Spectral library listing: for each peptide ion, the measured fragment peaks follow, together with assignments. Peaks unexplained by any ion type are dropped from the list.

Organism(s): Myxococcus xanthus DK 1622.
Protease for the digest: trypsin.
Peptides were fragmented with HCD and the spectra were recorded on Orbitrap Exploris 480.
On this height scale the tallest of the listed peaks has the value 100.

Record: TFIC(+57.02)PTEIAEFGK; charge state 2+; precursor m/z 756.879
[
274.122  20 int(IC(+57.02))
351.205  11 y3
362.207  20 b3
480.247  6 y4
496.257  5 y9^2
496.756  7 y9^2 iso1
533.281  5 y5-18
551.283  12 y5
567.258  5 y10-18^2
567.771  6 y10-17^2
576.277  23 y10^2
641.316  7 int(PTEIAE)
664.373  7 y6
748.368  7 precursor-17^2
793.401  6 y7
894.466  7 y8
991.510  100 y9
1134.525  7 y10-17
1151.549  37 y10
1264.614  19 y11
]
P(correct): 90%

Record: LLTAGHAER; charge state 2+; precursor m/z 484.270
[
256.632  6 y4^2
285.144  10 y5^2
304.164  3 y2
310.214  5 b3-18
320.662  12 y6^2
328.224  5 b3
362.180  10 y7-18^2
367.175  4 int(TAGH)
371.186  40 y7^2
375.200  7 y3
418.723  7 y8-18^2
427.728  17 y8^2
475.267  13 precursor-18^2
512.257  9 y4
569.278  31 y5
640.316  28 y6
723.360  3 y7-18
741.364  100 y7
854.458  9 y8
]
P(correct): 99%

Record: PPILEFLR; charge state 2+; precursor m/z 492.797
[
308.196  6 b3
324.229  5 int(PIL)
435.271  8 y3
444.271  58 y7^2
564.314  22 y4
677.398  59 y5
790.481  40 y6
887.535  100 y7
]
P(correct): 99%

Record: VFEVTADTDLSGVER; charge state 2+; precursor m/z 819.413
[
277.118  16 int(FE)
304.163  5 y2
312.154  6 int(EVT-18)
330.168  4 int(EVT)
348.194  4 a3
376.187  65 b3
460.252  8 y4
475.255  9 b4
477.234  5 int(FEVT)
530.261  6 y5-17
547.284  11 y5
558.297  6 b5-18
576.305  5 b5
582.282  3 y11^2
660.371  14 y6
775.393  17 y7
810.400  4 precursor-18^2
876.443  24 y8
973.457  3 y9-18
991.470  45 y9
1062.507  56 y10
1145.546  7 y11-18
1163.554  100 y11
1244.617  2 y12-18
1262.624  32 y12
1373.654  5 y13-18
1391.662  26 y13
]
P(correct): 90%